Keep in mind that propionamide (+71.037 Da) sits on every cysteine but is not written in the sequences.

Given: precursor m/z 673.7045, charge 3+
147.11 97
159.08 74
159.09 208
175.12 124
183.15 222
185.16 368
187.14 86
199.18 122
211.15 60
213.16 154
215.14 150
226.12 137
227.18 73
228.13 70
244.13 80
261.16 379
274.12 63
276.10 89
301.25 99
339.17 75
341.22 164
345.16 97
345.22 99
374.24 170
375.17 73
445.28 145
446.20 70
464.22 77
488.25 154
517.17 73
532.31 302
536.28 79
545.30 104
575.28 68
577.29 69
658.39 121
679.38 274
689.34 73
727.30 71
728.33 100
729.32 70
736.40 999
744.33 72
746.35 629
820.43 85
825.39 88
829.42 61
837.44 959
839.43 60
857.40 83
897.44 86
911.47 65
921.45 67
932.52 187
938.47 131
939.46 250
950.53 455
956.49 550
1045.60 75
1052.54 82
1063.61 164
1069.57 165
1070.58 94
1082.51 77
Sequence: VIQM(+15.99)SNGPIILTGFSALNK - 0.99
Mods: oxidation on M4 | Molecular formula: C90H151N23O27S | Calculated mass: 2018.0870 Da | Error: +2.3 ppm | Intensity explained: 76% | Measured neutral mass: 2018.092 Da | Residues the ladder does not order: V1-I2, P8-I9
Ion assignments:
147.11  y_1
159.08  internal TG
185.16  a_2
187.14  internal LT-CO
199.18  internal II-CO
213.16  b_2
215.14  internal LT
227.18  internal II
228.13  internal LN
244.13  y_2-NH3
261.16  y_2
276.10  internal QM(+15.99)
341.22  b_3
374.24  y_3
445.28  y_4
488.25  b_4
532.31  y_5
575.28  b_5
679.38  y_6
689.34  b_6
728.33  b_7-H2O
729.32  b_7-NH3
736.40  y_7
746.35  b_7
820.43  y_8-NH3
825.39  b_8-H2O
837.44  y_8
932.52  y_9-H2O
938.47  b_9-H2O
939.46  b_9-NH3
950.53  y_9
956.49  b_9
1045.60  y_10-H2O
1052.54  b_10-NH3
1063.61  y_10
1069.57  b_10

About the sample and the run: Conditions of this sample: method: Q Exactive HF. Cleavage enzyme: trypsin. Peptides were fragmented with HCD.